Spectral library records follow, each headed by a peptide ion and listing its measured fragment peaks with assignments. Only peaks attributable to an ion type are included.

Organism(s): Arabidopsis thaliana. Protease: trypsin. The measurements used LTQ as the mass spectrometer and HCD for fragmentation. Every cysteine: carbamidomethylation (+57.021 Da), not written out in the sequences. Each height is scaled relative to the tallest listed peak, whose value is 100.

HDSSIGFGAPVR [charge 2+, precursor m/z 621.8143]
110.072=100.0 imm. H
120.081=31.3 imm. F
175.119=24.2 y1
253.093=49.3 b2
340.125=7.5 b3
499.302=6.4 y5
703.390=19.0 y7
903.506=8.4 y9
990.538=24.8 y10
1105.566=22.5 y11
P(correct): 99%

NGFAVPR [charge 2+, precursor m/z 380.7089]
120.081=91.9 imm. F
143.118=23.8 int(AV-CO)
144.077=20.0 a2
158.092=7.8 y1-NH3
171.112=41.2 int(AV)
172.071=26.2 b2
175.119=67.3 y1
197.128=11.8 int(VP)
255.145=23.7 y2-NH3
272.171=51.6 y2
302.112=10.2 b3-NH3
319.141=18.5 b3
371.241=27.9 y3
442.277=100.0 y4
589.347=26.8 y5
646.364=18.3 y6
P(correct): 99%